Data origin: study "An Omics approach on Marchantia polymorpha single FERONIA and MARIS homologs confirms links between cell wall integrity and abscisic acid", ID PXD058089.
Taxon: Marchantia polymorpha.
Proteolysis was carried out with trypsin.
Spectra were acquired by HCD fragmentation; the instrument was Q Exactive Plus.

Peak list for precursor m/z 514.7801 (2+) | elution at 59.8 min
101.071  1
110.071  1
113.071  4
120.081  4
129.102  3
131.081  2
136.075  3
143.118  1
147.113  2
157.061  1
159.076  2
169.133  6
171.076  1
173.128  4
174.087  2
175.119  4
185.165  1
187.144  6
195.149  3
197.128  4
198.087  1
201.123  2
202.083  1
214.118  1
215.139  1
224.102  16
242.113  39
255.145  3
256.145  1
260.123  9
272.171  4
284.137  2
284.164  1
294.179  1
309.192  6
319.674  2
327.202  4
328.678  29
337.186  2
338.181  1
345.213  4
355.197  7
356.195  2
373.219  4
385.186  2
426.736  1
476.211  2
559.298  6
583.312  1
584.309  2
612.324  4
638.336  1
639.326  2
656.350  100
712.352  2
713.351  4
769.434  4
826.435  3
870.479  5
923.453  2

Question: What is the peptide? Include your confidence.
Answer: ASTIPWTPR (very high, 99%)

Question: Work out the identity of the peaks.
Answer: 242.113 is b3-H2O, 328.678 is y5²⁺, 260.123 is b3, 355.197 is b4-H2O, 187.144 is TI-CO internal, 559.298 is y4, 870.479 is y7, 373.219 is y3, 272.171 is y2, 769.434 is y6, 175.119 is y1, 197.128 is TI-H2O internal, 255.145 is y2-NH3, 639.326 is y5-NH3, 131.081 is a2, 385.186 is PWT internal, 319.674 is y5-H2O²⁺, 159.076 is b2, 284.137 is PW internal, 356.195 is y3-NH3, 426.736 is y7-H2O²⁺, 256.145 is PW-CO internal, 215.139 is TI internal